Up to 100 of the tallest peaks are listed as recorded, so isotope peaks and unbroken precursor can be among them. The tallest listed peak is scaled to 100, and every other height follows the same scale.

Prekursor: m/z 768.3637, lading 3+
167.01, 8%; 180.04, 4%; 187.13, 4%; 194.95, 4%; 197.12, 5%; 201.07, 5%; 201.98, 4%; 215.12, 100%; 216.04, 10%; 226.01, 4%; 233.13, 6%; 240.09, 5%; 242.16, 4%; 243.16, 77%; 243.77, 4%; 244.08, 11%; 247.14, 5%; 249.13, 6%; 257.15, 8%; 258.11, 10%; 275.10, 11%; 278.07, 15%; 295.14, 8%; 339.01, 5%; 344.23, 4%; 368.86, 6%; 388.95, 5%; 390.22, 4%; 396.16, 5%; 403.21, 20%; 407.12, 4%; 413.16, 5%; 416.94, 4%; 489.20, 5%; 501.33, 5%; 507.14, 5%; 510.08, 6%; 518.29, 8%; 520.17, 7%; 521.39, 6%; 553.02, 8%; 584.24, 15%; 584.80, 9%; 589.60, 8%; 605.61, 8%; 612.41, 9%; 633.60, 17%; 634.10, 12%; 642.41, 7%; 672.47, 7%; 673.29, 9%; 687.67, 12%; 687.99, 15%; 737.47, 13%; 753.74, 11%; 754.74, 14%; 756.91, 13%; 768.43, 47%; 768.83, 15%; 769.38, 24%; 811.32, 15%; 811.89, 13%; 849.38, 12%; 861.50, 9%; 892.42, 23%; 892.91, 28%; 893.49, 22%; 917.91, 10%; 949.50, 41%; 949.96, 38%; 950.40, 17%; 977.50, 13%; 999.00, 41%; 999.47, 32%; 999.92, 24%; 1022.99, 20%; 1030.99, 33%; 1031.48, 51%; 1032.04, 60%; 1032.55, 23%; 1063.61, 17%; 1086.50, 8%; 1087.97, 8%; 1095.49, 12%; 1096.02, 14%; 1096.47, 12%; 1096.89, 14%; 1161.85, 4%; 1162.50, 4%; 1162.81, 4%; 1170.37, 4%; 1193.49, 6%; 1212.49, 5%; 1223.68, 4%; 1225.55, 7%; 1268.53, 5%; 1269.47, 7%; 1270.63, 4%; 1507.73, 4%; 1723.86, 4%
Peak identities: y2 +QK = 275.10; y3 +K = 403.21; y4 +D = 518.29; y5++ +A = 295.14; y6++ +M(+15.99) = 368.86; y7 +I = 849.38; y10 +NVY = 1225.55; y12++ +SH(+57.02) = 753.74; y13++ +N = 811.32; y14++ +Y = 892.91; y15++ +N = 949.50; y15+++ = 633.60; y16++ +Y = 1030.99; y16+++ = 687.99; y17++ +E = 1095.49; b2 +LE = 243.16; b4 +YN = 520.17; y2-H2O = 257.15; y2-NH3 = 258.11; y4-NH3 = 501.33; y17-H2O++ = 1086.50; a2 = 215.12
What it could be:
* LEYNYNSH(+57.02)NVYIM(+15.99)ADKQK - 0.70
Observed mass: 2302.069 Da

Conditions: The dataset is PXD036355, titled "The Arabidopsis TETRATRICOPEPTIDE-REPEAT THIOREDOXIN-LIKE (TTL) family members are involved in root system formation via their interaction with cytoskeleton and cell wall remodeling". In terms of species, the sample is from Arabidopsis thaliana. Experimental condition: material: seedlings (2-week-old); extract: anti-GFP immunoprecipitate. The peptides come from proteins digested with trypsin. The mass spectrometer used for acquisition was Orbitrap Fusion. The fragment scans are low resolution (about ±0.5 m/z).